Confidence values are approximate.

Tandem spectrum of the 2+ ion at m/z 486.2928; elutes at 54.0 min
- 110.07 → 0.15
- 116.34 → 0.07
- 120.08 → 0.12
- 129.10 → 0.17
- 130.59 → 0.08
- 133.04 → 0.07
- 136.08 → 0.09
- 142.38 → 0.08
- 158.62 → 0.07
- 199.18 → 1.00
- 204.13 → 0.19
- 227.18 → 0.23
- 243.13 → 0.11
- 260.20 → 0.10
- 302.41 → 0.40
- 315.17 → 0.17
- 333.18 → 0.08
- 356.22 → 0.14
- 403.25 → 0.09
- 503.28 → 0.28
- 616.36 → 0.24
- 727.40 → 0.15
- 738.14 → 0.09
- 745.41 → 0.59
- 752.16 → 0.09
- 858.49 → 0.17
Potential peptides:
  LIEIGLEGK: almost certain
Modified residues: none
Intensity explained: 70%
Cleavages seen: 6 of 8
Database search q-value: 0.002
Source protein: Apolipoprotein B-100 (APOB, P04114)
Peak assignments:
129.10: y1-H2O
199.18: a2
204.13: y2
227.18: b2
243.13: internal IE
315.17: y3-H2O
333.18: y3
356.22: b3
503.28: y5
616.36: y6
727.40: y7-H2O
745.41: y7
858.49: y8

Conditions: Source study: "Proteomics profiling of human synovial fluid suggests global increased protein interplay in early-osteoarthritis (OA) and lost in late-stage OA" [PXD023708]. The sample was taken from Homo sapiens. Sample details: material: synovial fluid; clinical group: knee osteoarthritis. Digested with trypsin. Acquired on Q Exactive HF-X with HCD.